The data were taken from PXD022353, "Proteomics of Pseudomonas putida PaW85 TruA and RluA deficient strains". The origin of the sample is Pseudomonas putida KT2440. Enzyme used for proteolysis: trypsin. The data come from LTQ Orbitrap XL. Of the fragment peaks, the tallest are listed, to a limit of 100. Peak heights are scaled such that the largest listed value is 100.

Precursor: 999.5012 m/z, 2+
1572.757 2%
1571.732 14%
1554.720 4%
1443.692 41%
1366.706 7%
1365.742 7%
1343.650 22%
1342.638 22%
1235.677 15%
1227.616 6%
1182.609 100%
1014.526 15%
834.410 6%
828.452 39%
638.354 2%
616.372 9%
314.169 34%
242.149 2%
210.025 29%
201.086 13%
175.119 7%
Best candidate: EALLQTC(cam)PAGEPDSGLLAR (confidence 99%)
Formula: C84H140N24O30S
Calculated mass: 1996.9888 Da
Matched intensity: 83%
Protein: Transcriptional regulator, AraC family (PP_2211, Q88KS8)
Precursor neutral mass: 1996.988 Da
Stretches of unproven order: E1-A2, P8-A9, G10-E11, P12-D13, S14-A18
Fragment matches:
* 175.119 = y1
* 201.086 = b2
* 242.149 = internal LQ
* 314.169 = b3
* 616.372 = y6
* 638.354 = b6-H2O
* 828.452 = y8
* 834.410 = y16-NH3^2+
* 1014.526 = y10
* 1182.609 = y12
* 1342.638 = y13
* 1343.650 = y13 isotope
* 1443.692 = y14
* 1554.720 = y15-NH3
* 1571.732 = y15